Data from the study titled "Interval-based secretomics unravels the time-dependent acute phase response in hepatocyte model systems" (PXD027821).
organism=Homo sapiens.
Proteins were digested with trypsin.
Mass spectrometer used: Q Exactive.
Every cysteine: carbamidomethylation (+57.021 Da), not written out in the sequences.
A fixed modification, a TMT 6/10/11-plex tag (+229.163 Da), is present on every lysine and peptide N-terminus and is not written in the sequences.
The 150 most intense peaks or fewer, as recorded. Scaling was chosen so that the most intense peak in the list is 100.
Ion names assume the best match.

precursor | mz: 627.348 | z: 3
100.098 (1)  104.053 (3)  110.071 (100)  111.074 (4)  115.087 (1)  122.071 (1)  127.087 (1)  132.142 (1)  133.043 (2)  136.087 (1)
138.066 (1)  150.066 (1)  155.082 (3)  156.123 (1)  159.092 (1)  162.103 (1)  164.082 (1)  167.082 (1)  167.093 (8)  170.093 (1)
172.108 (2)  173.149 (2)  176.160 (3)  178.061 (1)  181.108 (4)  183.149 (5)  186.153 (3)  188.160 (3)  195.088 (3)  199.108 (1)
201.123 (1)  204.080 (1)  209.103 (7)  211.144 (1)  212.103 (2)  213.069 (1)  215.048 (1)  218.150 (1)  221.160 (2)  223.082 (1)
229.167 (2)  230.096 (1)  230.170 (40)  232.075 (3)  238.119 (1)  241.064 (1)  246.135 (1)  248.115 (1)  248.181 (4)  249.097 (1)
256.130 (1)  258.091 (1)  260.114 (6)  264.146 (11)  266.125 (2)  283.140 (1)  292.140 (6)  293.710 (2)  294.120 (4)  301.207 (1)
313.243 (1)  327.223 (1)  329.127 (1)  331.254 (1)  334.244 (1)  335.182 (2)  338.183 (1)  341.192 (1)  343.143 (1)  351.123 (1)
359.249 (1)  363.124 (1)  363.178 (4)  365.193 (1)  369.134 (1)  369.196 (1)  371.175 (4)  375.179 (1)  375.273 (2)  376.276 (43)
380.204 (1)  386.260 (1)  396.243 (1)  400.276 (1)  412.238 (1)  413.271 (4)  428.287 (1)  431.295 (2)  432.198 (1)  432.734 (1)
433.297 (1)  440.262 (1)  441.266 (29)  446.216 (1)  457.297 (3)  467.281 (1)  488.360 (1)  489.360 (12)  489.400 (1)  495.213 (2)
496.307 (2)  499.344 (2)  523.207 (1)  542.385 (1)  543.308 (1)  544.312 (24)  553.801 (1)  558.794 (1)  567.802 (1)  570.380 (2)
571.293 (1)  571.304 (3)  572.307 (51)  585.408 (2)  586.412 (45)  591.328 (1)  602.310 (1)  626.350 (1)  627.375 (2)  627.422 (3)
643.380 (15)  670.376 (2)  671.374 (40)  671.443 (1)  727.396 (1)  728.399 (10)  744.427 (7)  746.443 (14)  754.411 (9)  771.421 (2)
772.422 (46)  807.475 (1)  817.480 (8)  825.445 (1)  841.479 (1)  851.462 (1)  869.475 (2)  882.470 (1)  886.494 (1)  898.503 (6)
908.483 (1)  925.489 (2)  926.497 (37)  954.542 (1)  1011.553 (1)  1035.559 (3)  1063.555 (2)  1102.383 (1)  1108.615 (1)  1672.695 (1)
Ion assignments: 376.276 -> y1 +K, 489.360 -> y2 +I, 586.412 -> y3 +P, 293.710 -> y3²⁺, 746.443 -> y4 +C, 817.480 -> y5 +A, 954.542 -> y6 +H, 1011.553 -> y7 +G, 1108.615 -> y8 +P, 327.223 -> b1 +P, 441.266 -> b2 +N, 572.307 -> b3 +M, 671.374 -> b4 +V, 772.422 -> b5 +T, 869.475 -> b6 +P, 926.497 -> b7 +G, 1063.555 -> b8 +H, 567.802 -> b9²⁺ +A, 359.249 -> y1-NH3, 754.411 -> b5-H2O, 851.462 -> b6-H2O, 908.483 -> b7-H2O, 558.794 -> b9-H2O²⁺, 413.271 -> a2, 544.312 -> a3, 643.380 -> a4, 744.427 -> a5, 841.479 -> a6, 898.503 -> a7, 1035.559 -> a8, 127.087 -> internal-PG-CO, 155.082 -> internal-PG, 167.093 -> internal-GH-CO, 181.108 -> internal-HA-CO, 183.149 -> internal-PI-CO, 195.088 -> internal-GH, 199.108 -> internal-TP, 201.123 -> internal-VT, 204.080 -> internal-AC-CO, 209.103 -> internal-HA, 211.144 -> internal-PI, 230.096 -> internal-CP-CO, 232.075 -> internal-AC, 238.119 -> internal-TPG-H2O, 256.130 -> internal-TPG, 258.091 -> internal-CP, 266.125 -> internal-GHA, 292.140 -> internal-PGH, 329.127 -> internal-ACP, 363.178 -> internal-PGHA, 369.134 -> internal-HAC, 371.175 -> internal-CPI, 523.207 -> internal-PGHAC, 104.053 -> immonium M, 110.071 -> immonium H, 133.043 -> immonium C(cam), 230.170 -> intact tag, 111.074 -> immonium H isotope
Interpretation: PNMVTPGHACPIK - very high
Modified residues: only the fixed ones
Bond coverage: 12 of 12
Protein: Fructose-bisphosphate aldolase C (ALDOC, P09972)
Position in protein: 231-243
Species: Homo sapiens
Order taken from the database: none